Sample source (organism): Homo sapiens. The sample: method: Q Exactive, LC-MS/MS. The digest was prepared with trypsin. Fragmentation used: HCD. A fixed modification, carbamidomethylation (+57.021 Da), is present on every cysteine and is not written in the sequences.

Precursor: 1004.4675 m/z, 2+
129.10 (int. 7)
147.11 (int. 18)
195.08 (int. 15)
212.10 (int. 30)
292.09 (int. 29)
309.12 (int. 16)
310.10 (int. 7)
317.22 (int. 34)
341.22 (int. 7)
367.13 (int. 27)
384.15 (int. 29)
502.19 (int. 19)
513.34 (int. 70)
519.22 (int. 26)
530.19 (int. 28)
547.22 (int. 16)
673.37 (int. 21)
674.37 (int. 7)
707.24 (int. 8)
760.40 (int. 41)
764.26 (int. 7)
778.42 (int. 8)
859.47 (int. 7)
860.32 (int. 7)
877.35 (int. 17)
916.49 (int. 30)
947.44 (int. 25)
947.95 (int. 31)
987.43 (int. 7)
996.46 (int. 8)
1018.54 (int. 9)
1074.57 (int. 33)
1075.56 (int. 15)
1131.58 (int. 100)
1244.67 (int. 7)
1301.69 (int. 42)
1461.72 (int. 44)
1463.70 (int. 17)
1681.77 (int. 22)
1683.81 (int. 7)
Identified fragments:
m/z 147.11: y1 +K
m/z 317.22: y3 +GI
m/z 513.34: y5 +PV
m/z 673.37: y6 +C
m/z 760.40: y7 +S
m/z 859.47: y8 +V
m/z 916.49: y9 +G
m/z 1074.57: y11 +GT
m/z 1131.58: y12 +G
m/z 1244.67: y13 +L
m/z 1301.69: y14 +G
m/z 1461.72: y15 +C
m/z 947.44: y19^2
m/z 212.10: b2 +NP
m/z 384.15: b4 +N(deam)G
m/z 547.22: b5 +Y
m/z 707.24: b6 +C
m/z 764.26: b7 +G
m/z 877.35: b8 +L
m/z 129.10: y1-18
m/z 195.08: b2-17
m/z 309.12: b3-18
m/z 310.10: b3-17
m/z 367.13: b4-17
m/z 530.19: b5-17
m/z 860.32: b8-17
m/z 519.22: a5
Likeliest peptide: NPN(deam)GYCGLGGTGVSCPVGIK
Confidence in the match: secure, 99%
Modified residues: deamidation on N3; Molecular formula: C84H134N24O29S2; Species: Homo sapiens